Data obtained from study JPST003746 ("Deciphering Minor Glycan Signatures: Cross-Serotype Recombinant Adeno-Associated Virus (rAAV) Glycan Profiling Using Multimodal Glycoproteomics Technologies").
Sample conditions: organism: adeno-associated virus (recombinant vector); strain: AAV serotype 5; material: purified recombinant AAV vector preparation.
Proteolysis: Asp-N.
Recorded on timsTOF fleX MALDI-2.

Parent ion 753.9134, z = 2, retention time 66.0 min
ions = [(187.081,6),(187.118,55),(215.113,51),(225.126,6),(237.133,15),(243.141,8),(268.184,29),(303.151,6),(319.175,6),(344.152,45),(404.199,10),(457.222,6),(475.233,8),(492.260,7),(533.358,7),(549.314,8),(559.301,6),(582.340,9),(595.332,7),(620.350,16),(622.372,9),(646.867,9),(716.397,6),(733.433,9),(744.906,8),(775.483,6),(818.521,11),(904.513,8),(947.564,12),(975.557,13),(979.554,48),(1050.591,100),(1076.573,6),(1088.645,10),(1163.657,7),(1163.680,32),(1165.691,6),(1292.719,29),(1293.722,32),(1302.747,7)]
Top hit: DVEIATYRKLLEG
ID confidence: 0.99
Formula: C67H111N17O22; Mass error: +2.2 ppm; Explained intensity: 52%; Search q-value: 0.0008; Neutral mass: 1505.812 Da; Peptide ends: one end was not made by the enzyme; Residues the ladder does not order: D1-V2, T6-K9
Explained peaks: [(344.152, "b3+"), (457.222, "b4+"), (549.314, "int TYRK"), (582.340, "y10++"), (595.332, "b10++"), (646.867, "y11++"), (716.397, "b12++"), (744.906, "prec-H2O++"), (979.554, "y8+"), (1050.591, "y9+"), (1076.573, "b9+"), (1163.680, "y10+"), (1292.719, "y11+"), (1293.722, "y11+ isotope"), (1302.747, "b11+")]